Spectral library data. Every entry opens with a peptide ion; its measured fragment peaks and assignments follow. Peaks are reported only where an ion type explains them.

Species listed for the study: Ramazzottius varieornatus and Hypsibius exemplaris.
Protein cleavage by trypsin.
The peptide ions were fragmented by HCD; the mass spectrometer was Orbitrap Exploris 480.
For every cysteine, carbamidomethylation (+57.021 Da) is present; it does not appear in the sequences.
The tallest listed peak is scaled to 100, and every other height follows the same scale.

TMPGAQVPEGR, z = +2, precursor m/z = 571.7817
155.081/11 int(PG)|175.119/4 y1|200.101/2 int(AQ)|205.100/34 a2|226.119/12 int(PGA)|232.141/9 y2|233.094/10 b2|354.177/16 int(PGAQ)
446.733/2 y9-H2O++|447.230/5 y9-NH3++|453.248/15 int(PGAQV)|455.741/100 y9++|458.236/40 y4|557.304/16 y5|667.351/2 y6-H2O|668.340/3 y6-NH3
685.367/34 y6|756.404/12 y7|782.397/3 b8|813.421/30 y8|910.474/61 y9
Confidence: 90%

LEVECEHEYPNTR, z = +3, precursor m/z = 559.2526
201.123/19 int(EV-CO)|215.139/100 a2|229.119/16 int(EV)|243.134/23 b2|487.263/28 y4|603.257/28 y9++|650.327/26 y5|667.772/14 y10++
717.308/39 y11++|779.375/24 y6|781.832/20 y12++|916.431/16 y7
Confidence: 99%

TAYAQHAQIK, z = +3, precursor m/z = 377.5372
129.102/21 y1-H2O|130.086/14 y1-NH3|136.076/77 imm(Y)|145.097/100 a2|147.113/24 y1|173.092/21 b2|260.197/9 y2|298.680/5 y5++
337.163/9 int(AQH)|354.198/13 y6-NH3++|370.245/4 y3-H2O|371.231/5 y3-NH3|388.256/7 y3|398.229/15 y7++|459.292/17 y4|479.756/15 y8++
515.277/6 y9++|596.353/25 y5|707.387/12 y6-NH3|724.418/11 y6|795.452/15 y7
Confidence: 99%

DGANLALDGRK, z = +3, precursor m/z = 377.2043
129.066/24 int(GA)|129.102/27 y1-H2O|130.086/20 y1-NH3|145.061/37 a2|157.135/14 int(LA-CO)|173.056/58 b2|180.623/19 y3++|185.129/17 int(LA)
186.087/40 int(AN)|200.140/54 int(NL-CO)|228.133/34 int(NL)|238.136/17 y4++|243.110/14 int(GAN)|244.092/13 b3|294.677/57 y5++|299.171/15 int(ANL)
330.196/49 y6++|358.134/28 b4|360.235/43 y3|386.738/17 y7++|435.245/16 y8-NH3++|443.763/26 y8++|475.261/99 y4|588.346/100 y5
659.385/100 y6
Confidence: 99%

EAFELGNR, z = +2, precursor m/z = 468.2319
102.055/14 a1|120.081/100 imm(F)|173.093/28 a2|175.119/9 y1|183.076/11 b2-H2O|201.088/17 b2|249.124/9 int(FE-CO)|277.117/25 int(FE)
289.162/6 y2|330.145/10 b3-H2O|346.184/52 y3|442.242/6 y4-NH3|459.269/68 y4|570.303/20 y5-H2O|588.307/40 y5|735.377/42 y6
806.409/6 y7
Confidence: 99%

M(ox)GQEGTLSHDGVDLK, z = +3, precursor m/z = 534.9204
177.069/19 a2|186.087/12 int(GQ)|242.187/9 y2-H2O|260.196/100 y2|269.125/14 b3-CH4SO|316.097/12 b3-NH3|333.124/15 b3|392.204/18 y7++
435.723/14 y8++|492.265/15 y9++|513.589/16 precursor-CH4SO+++|513.922/27 precursor-CH4SO+++ 13C|531.309/16 y5|562.302/10 y11-H2O++|571.293/29 y11++|635.817/13 y12++
646.345/17 y6|728.367/12 y14++|728.864/12 y14++ 13C|783.408/15 y7|870.440/19 y8
Confidence: 99%